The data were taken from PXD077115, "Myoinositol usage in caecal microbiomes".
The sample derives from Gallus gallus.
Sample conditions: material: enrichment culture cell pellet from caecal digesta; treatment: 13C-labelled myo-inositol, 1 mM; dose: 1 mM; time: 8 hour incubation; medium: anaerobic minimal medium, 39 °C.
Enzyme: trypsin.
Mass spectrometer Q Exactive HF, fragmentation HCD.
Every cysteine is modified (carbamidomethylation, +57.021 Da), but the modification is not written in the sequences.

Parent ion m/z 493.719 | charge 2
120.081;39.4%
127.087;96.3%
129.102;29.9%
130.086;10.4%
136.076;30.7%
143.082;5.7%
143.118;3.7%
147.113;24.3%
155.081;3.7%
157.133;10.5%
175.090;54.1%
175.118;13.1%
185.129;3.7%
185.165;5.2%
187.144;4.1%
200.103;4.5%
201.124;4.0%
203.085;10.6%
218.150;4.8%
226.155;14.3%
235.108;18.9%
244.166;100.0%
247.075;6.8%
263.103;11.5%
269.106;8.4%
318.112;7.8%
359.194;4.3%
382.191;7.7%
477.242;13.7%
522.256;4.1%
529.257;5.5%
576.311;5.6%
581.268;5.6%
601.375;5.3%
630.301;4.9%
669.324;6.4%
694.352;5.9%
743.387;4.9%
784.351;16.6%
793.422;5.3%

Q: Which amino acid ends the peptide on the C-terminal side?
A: K (lysine).

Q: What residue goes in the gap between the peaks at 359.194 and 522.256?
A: The distance between the peaks is 163.062, which fits the residue mass of tyrosine (Y), 163.063.

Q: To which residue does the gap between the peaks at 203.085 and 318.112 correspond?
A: Delta = 115.027; match: aspartate (D) (residue mass 115.027).

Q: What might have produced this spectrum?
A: AMDFYDPK
ID confidence: 99%

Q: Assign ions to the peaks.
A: immonium F 120.081 | y_1-H2O 129.102 | y_1-NH3 130.086 | immonium Y 136.076 | y_1 147.113 | a_2 175.090 | b_2 203.085 | y_2-H2O 226.155 | internal-DF-CO 235.108 | y_2 244.166 | internal-MD 247.075 | internal-DF 263.103 | b_3 318.112 | y_3 359.194 | y_4 522.256 | y_5 669.324 | y_6 784.351
Probably mixed in: SQIHDIVLVGGSTR (3+), giving y_1 175.118 | y_5 477.242 | y_6 576.311 | b_5 581.268 | b_6 694.352 | b_7 793.422